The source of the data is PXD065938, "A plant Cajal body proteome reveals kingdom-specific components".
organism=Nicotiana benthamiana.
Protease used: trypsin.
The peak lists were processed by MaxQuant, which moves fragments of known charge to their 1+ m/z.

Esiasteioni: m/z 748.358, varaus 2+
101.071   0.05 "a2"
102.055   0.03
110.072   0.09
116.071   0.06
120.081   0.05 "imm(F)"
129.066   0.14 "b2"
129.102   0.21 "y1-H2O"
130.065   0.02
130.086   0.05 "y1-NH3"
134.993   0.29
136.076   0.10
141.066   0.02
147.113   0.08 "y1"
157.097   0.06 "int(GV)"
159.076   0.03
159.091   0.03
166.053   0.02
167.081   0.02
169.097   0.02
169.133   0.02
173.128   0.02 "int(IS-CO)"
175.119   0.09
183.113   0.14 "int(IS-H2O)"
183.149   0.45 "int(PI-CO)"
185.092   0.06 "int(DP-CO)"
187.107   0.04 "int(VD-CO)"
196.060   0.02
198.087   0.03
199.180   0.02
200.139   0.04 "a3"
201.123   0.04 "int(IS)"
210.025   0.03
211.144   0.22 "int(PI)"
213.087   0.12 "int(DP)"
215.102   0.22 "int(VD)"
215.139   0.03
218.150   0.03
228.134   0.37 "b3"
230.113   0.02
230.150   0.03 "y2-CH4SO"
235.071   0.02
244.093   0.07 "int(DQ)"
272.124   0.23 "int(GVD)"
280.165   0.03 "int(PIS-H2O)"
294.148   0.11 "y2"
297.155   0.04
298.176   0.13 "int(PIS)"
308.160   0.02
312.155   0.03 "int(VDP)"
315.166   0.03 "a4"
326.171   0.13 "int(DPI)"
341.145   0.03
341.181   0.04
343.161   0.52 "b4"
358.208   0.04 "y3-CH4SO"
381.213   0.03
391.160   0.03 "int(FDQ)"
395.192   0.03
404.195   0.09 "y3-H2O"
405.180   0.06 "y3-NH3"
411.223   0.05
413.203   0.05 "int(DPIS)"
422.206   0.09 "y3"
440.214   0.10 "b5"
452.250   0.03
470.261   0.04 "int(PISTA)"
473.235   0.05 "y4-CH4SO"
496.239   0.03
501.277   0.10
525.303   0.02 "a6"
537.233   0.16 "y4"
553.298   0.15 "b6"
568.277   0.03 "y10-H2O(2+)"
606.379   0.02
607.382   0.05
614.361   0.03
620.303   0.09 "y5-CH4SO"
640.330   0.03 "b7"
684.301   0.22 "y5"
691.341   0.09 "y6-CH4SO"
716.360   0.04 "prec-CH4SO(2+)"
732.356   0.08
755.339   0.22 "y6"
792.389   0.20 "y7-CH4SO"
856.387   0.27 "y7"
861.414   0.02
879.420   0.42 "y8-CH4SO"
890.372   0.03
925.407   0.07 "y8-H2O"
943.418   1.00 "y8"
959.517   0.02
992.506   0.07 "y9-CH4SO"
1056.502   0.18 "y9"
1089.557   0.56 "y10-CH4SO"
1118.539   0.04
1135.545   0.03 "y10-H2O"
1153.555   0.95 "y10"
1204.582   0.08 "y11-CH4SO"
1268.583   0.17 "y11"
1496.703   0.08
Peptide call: AGVDPISTAFDQM(ox)K (confident, 99%)
Molecular formula: C64H102N16O23S | Monoisotopic mass: 1494.7024 Da | Matched intensity: 84%